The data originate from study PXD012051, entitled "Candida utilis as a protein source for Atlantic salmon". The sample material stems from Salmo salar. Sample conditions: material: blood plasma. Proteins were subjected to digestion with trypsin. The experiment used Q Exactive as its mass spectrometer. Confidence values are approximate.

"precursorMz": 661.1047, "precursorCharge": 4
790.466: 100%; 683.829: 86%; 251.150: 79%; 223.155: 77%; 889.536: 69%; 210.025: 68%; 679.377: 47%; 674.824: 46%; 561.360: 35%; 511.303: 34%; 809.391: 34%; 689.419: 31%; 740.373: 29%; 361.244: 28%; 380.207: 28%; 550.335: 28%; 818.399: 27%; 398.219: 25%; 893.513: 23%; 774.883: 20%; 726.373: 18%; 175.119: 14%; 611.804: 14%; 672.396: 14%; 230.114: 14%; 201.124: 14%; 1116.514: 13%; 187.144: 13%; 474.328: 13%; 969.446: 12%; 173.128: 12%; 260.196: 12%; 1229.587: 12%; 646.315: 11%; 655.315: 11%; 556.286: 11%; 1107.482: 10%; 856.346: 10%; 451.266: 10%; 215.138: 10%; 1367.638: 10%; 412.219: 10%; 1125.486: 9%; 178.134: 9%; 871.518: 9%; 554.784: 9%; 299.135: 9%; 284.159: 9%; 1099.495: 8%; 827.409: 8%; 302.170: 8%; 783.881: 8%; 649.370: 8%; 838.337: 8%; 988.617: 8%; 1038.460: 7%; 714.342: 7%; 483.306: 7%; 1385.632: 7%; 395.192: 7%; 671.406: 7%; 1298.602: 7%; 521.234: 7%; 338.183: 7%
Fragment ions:
mz,ion
260.196,y2 +LK
361.244,y3 +T
474.328,y4 +L
561.360,y5 +S
689.419,y6 +Q
790.466,y7 +T
889.536,y8 +V
251.150,b2 +HI
398.219,b3 +F
511.303,b4 +L
554.784,b9²⁺
611.804,b10²⁺ +N
655.315,b11²⁺ +S
683.829,b12²⁺ +G
740.373,b13²⁺ +I
783.881,b14²⁺ +S
827.409,b15²⁺ +S
671.406,y6-H2O
672.396,y6-NH3
871.518,y8-H2O
380.207,b3-H2O
646.315,b11-H2O²⁺
674.824,b12-H2O²⁺
774.883,b14-H2O²⁺
818.399,b15-H2O²⁺
223.155,a2
483.306,a4
173.128,int(IS-CO)
187.144,int(LT-CO)
201.124,int(IS)
215.138,int(LT)
230.114,int(TQ)
284.159,int(SLT-H2O)
302.170,int(SLT)
Rank 1: HIFLPFSHENSGISSVVTQSLTLK
How sure: firm, 99%
Monoisotopic mass: 2640.3912 Da; Mass error: -0.6 ppm; Explained intensity: 68%; Protein match: Apolipoprotein B-100 (apoba, A0A1S3SQ44); Organism: Salmo salar; Observed mass: 2640.390 Da; Residues the ladder does not order: H1-I2, P5-E9, L23-K24